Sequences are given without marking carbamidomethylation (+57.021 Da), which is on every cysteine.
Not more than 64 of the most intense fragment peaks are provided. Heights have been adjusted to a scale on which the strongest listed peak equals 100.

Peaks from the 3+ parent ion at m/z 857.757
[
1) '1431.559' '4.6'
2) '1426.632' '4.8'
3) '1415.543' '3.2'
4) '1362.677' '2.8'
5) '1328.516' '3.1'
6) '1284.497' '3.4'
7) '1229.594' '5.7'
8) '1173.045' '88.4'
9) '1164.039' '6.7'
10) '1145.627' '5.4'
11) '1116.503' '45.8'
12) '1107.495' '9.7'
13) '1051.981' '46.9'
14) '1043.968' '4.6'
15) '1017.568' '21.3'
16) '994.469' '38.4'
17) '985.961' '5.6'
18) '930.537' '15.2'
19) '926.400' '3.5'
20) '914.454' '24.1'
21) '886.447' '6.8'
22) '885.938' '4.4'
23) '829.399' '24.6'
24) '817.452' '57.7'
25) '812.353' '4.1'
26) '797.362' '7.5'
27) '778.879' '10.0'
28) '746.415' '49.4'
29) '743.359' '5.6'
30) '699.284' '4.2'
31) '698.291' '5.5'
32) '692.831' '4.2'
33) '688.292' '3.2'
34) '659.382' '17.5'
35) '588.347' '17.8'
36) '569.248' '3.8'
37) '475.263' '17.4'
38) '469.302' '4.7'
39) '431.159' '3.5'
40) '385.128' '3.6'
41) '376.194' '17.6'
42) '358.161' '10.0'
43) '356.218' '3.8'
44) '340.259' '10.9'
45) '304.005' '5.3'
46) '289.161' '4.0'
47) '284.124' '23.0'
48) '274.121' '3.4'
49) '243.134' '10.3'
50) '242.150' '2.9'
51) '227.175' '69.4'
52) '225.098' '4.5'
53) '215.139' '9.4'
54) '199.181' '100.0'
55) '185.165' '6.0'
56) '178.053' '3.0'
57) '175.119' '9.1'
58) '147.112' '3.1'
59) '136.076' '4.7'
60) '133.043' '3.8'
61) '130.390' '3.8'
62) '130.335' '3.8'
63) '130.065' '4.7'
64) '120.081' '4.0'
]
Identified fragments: no ion series assigned
Rank 1: no reliable match
Precursor neutral mass: 2570.249 Da

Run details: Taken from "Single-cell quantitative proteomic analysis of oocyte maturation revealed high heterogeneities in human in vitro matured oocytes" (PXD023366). The sample derives from Homo sapiens. Experimental condition: material: oocyte (single cell); time: metaphase II; treatment: in vitro maturation. Digestion: trypsin. These are HCD spectra acquired on Q Exactive HF.